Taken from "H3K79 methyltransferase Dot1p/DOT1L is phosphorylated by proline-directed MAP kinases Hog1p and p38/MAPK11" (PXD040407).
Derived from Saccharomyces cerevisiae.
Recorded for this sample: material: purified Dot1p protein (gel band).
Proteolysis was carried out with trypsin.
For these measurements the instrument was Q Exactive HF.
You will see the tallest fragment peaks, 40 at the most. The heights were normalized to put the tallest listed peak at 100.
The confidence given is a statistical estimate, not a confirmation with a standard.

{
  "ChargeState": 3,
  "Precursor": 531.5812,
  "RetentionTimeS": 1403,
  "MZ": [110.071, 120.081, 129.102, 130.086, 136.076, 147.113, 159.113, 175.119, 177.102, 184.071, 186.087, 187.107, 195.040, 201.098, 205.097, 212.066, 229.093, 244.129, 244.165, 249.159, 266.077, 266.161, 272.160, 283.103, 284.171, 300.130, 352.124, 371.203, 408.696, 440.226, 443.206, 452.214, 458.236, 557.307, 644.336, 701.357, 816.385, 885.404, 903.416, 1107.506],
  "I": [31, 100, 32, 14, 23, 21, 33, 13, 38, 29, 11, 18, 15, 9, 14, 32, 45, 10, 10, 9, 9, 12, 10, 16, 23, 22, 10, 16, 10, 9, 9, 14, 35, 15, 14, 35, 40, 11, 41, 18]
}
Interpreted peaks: 147.11 [y1 +K], 284.17 [y2 +H], 371.20 [y3 +S], 458.24 [y4 +S], 557.31 [y5 +V], 644.34 [y6 +S], 701.36 [y7 +G], 816.39 [y8 +N[+0.9840]], 408.70 [y8²⁺], 903.42 [y9 +S], 452.21 [y9²⁺], 1107.51 [y11 +GF], 229.09 [b2 +NN], 300.13 [b3 +A], 129.10 [y1-H2O], 130.09 [y1-NH3], 266.16 [y2-H2O], 177.10 [y3-H2O²⁺], 440.23 [y4-H2O], 885.40 [y9-H2O], 443.21 [y9-H2O²⁺], 212.07 [b2-NH3], 283.10 [b3-NH3], 201.10 [a2], 159.11 [internal SV-CO], 186.09 [internal NA], 187.11 [internal SV], 205.10 [internal GF], 244.13 [internal SVG], 110.07 [imm H], 120.08 [imm F]
Top candidate: NNASVGFSN[+0.9840]GSVSSHK
Confidence in the match: confident
PTMs: deamidation on N9
Formula: C65H101N21O26
Mass error: -0.6 ppm
Protein: Serine/threonine-protein kinase PTK2/STK2 (PTK2, P47116)
Location: 88-103
Organism: Saccharomyces cerevisiae
Order not shown by the fragments: S4-V5, G6-F7